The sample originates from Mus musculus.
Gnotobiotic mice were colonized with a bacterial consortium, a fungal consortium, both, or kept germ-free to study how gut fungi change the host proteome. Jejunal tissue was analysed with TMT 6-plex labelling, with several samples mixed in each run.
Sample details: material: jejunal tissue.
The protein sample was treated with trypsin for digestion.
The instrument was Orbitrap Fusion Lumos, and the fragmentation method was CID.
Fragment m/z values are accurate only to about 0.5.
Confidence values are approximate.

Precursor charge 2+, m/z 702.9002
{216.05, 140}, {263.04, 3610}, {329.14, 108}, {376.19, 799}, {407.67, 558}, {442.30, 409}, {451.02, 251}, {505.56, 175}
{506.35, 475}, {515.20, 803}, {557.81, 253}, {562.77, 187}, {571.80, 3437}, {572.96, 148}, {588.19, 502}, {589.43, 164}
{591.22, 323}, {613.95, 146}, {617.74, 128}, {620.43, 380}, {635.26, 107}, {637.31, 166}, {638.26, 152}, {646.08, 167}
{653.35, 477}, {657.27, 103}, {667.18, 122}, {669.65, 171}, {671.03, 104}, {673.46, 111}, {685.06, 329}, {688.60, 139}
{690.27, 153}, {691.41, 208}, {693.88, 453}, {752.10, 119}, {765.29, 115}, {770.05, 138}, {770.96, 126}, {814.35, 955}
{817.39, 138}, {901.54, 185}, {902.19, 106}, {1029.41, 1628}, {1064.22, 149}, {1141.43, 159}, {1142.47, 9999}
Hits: {"(+229.16)-TQEILSQLPF": "99%"}
PTMs: a TMT 6/10/11-plex tag on the N-terminus | Monoisotopic mass: 1403.7863 Da | Error: -0.3 ppm | Matched intensity: 61% | Bonds covered: 4 of 9 | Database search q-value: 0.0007 | Measured neutral mass: 1403.786 Da | Peptide ends: one end was not made by the enzyme | Order taken from the database: T1-E3, S6-Q7, P9-F10
Fragment ions:
ion	m/z
b8	1142.47
y2	263.04
b7	1029.41
b5	814.35
y3	376.19
b3	588.19
prec-H2O 2+	693.88
y5	591.22